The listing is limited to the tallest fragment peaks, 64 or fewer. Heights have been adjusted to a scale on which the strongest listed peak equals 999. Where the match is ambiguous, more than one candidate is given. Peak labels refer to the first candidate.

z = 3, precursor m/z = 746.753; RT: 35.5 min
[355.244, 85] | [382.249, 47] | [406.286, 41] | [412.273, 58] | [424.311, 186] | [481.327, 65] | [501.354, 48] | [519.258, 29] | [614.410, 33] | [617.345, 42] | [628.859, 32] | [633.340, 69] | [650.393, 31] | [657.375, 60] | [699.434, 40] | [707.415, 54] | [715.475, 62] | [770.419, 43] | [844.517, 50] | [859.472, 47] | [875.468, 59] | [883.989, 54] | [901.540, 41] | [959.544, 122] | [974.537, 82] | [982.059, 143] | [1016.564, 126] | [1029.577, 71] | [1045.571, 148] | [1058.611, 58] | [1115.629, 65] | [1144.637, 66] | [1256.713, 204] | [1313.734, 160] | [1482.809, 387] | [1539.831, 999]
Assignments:
- y6, 715.475
- y7 +E, 844.517
- y8 +D, 959.544
- y9 +V, 1058.611
- y11 +PT, 1256.713
- y11²⁺, 628.859
- y13 +PE, 1482.809
- y17²⁺, 982.059
- b5, 657.375
- PVK(cam)VPE internal, 707.415
First choice: FQPVK(cam)VPEPTVDETIQILK - 20%; else FQPVKVPE(cam)PTVDETIQILK - 10%
These differ only in where the modification sits.
Observed mass: 2237.237 Da

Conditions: Material from Arabidopsis thaliana was analysed. Experimental condition: material: rosette leaf, StrepTactin affinity eluate. enzyme=trypsin. MS instrument: Q Exactive.